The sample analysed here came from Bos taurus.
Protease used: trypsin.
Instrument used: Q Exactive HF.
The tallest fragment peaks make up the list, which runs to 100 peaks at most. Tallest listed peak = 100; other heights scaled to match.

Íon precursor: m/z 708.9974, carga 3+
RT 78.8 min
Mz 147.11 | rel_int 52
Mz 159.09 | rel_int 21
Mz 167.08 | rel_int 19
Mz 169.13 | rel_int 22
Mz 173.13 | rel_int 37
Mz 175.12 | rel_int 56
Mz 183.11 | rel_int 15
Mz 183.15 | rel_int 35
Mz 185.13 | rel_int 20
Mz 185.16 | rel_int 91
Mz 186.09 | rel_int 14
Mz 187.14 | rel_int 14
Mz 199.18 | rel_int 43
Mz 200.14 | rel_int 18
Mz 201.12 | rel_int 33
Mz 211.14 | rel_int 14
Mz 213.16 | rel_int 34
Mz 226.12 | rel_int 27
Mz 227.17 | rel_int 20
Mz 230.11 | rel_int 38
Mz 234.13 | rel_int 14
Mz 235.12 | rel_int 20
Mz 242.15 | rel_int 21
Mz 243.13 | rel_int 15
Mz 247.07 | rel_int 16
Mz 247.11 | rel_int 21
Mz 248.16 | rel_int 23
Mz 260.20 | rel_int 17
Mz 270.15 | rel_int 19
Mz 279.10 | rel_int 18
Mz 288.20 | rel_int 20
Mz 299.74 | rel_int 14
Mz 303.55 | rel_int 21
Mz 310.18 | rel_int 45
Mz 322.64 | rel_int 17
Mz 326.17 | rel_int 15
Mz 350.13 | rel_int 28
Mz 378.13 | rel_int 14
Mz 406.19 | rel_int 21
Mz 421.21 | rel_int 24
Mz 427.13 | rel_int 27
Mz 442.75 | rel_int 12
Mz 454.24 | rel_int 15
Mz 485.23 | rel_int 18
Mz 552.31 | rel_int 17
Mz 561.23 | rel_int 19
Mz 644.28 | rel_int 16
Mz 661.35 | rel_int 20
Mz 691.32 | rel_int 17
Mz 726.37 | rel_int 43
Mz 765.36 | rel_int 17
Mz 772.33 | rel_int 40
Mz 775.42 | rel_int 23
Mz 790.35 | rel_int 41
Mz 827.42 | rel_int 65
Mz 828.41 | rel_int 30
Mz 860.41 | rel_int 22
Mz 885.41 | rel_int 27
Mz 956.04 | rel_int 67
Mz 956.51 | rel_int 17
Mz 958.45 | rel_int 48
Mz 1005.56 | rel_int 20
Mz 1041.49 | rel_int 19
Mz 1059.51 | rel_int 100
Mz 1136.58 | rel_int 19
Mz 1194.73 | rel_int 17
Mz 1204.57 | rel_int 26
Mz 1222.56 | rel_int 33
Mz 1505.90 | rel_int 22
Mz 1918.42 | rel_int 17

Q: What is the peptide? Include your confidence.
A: QMDSVTQLYTMTSSLEYK
Confidence: 0.99

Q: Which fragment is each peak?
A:
147.11	y1
310.18	y2
421.21	y3-H2O
552.31	y4
561.23	b5
644.28	b6-H2O
726.37	y6
772.33	b7-H2O
790.35	b7
827.42	y7
885.41	b8-H2O
958.45	y8
1041.49	y9-H2O
1059.51	y9
1204.57	y10-H2O
1222.56	y10

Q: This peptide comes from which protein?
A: CD166 antigen (ALCAM, Q9BH13), residues 191 to 208.